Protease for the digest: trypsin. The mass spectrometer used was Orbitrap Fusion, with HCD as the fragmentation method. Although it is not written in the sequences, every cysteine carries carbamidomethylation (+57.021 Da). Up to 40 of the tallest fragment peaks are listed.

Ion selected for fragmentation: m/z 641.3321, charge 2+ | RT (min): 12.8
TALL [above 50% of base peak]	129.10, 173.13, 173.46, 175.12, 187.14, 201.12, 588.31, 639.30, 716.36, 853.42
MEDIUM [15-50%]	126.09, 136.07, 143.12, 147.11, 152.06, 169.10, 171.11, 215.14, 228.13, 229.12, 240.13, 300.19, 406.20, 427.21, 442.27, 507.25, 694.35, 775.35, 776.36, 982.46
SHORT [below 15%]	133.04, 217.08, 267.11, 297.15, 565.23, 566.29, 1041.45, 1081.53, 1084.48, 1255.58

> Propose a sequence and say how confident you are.
SLVEHQGENLR, probability 99%

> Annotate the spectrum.
173.13  a2
175.12  y1
201.12  b2
228.13  internal NL
229.12  internal VE
267.11  internal EH
300.19  b3
427.21  y7 2+
566.29  b5
588.31  y5
694.35  b6
716.36  y6
853.42  y7
982.46  y8
1081.53  y9

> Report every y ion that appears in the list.
y1, y5, y6, y7, y8 and y9.

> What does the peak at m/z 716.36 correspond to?
Assignment for m/z 716.36: y6, i.e. the last 6 residues (QGENLR), charge 1+.